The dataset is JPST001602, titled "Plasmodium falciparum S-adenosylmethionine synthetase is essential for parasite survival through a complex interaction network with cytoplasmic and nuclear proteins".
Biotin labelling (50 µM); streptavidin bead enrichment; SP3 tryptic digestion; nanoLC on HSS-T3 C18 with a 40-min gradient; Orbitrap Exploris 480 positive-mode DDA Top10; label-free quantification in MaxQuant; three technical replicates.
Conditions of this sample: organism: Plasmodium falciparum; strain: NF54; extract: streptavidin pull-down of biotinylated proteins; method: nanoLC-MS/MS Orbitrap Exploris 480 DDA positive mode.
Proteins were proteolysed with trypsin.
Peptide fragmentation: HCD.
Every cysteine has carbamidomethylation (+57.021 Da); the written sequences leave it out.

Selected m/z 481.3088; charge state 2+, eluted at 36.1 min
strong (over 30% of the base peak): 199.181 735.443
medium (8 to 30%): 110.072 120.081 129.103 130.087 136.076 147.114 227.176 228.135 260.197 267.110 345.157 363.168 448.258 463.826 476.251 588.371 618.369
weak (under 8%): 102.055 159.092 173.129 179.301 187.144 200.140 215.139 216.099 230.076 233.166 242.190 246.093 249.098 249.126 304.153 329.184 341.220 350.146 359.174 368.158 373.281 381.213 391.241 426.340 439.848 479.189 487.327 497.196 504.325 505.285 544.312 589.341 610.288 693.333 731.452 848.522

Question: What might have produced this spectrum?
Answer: LIFTNLIK, probability 0.90; LLFTNILK, probability 0.05
Leucine and isoleucine cannot be told apart here.

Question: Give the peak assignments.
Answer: imm F (120.081), y1-H2O (129.103), y1-NH3 (130.087), y1 (147.114), a2 (199.181), int(NL-CO) (200.140), int(TN) (216.099), b2 (227.176), int(NL) (228.135), int(FT) (249.126), y2 (260.197), int(TNL) (329.184), int(NLI) (341.220), int(FTN-H2O) (345.157), int(FTN) (363.168), y3 (373.281), int(IFTN) (476.251), y4 (487.327), y5 (588.371), b5 (589.341), y6 (735.443), y7 (848.522)
Probably mixed in: EHTEITILNMLK [z=3] - b2 (267.110), b3 (368.158), y4 (505.285), b5 (610.288), y5 (618.369), y6 (731.452)